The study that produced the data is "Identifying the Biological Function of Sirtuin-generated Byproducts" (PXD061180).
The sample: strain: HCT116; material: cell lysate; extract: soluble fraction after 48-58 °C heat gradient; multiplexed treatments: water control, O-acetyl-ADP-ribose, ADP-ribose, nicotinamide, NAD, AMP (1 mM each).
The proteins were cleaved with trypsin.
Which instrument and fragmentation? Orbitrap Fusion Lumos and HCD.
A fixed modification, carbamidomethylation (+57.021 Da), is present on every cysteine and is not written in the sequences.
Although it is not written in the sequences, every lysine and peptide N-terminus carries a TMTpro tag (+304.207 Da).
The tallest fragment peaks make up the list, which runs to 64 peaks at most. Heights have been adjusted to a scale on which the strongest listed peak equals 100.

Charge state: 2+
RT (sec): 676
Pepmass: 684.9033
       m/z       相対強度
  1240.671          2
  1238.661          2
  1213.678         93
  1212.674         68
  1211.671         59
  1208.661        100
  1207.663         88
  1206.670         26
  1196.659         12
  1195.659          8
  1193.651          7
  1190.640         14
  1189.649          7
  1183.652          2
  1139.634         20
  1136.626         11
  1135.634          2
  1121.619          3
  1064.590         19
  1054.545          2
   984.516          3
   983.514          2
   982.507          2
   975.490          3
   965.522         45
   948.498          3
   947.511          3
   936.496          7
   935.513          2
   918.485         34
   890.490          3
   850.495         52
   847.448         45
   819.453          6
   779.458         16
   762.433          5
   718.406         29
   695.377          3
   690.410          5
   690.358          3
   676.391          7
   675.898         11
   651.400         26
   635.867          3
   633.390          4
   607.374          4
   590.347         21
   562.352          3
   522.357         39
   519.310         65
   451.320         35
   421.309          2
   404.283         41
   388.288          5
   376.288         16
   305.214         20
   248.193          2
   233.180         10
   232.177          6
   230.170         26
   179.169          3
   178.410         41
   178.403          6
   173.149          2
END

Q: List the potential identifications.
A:
1) VDAQEAK (secure)

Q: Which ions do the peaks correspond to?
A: 305.214 = intact tag, 376.288 = a1, 404.283 = b1, 451.320 = y1, 519.310 = b2, 522.357 = y2, 562.352 = a3, 590.347 = b3, 633.390 = y3-H2O, 651.400 = y3, 675.898 = precursor-H2O 2+, 676.391 = precursor-NH3 2+, 690.410 = a4, 718.406 = b4, 762.433 = y4-NH3, 779.458 = y4, 819.453 = a5, 847.448 = b5, 850.495 = y5, 890.490 = a6, 918.485 = b6, 947.511 = y6-H2O, 948.498 = y6-NH3, 965.522 = y6

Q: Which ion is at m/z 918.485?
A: The peak at m/z 918.485 belongs to b6, i.e. the first 6 residues (VDAQEA), charge 1+.

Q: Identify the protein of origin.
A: A-kinase anchor protein 12 (AKAP12, Q02952), residues 1096 to 1102.

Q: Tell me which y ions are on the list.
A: y1, y2, y3, y4, y5 and y6.